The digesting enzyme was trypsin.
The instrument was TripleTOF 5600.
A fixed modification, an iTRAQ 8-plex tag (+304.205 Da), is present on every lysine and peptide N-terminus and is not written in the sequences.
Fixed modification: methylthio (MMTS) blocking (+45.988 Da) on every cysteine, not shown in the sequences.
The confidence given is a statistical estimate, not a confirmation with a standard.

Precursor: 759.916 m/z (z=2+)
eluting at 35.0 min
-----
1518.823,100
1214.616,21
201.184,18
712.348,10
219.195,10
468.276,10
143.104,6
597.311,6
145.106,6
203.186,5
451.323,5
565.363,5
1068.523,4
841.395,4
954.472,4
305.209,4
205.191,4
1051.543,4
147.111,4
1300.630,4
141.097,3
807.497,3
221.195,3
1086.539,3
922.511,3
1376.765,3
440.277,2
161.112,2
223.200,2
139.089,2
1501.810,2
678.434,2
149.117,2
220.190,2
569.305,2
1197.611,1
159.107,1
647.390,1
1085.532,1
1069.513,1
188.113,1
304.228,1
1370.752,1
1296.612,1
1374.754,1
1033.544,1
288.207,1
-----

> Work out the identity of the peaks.
* 1518.823 = parent
* 712.348 = b3
* 468.276 = b1
* 597.311 = b2
* 451.323 = y1
* 565.363 = y2
* 1068.523 = b6
* 841.395 = b4
* 954.472 = b5
* 1051.543 = y6
* 807.497 = y4
* 922.511 = y5
* 440.277 = a1
* 678.434 = y3
* 1033.544 = y6-H2O

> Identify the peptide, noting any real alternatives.
  YEDEINK - 0.99

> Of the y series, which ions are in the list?
y1, y2, y3, y4, y5 and y6.

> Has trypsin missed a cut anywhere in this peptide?
None present.

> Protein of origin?
Keratin, type II cytoskeletal 75 (KRT75, O95678), residues 239 to 245 (not unique: other genes encoding it, 11).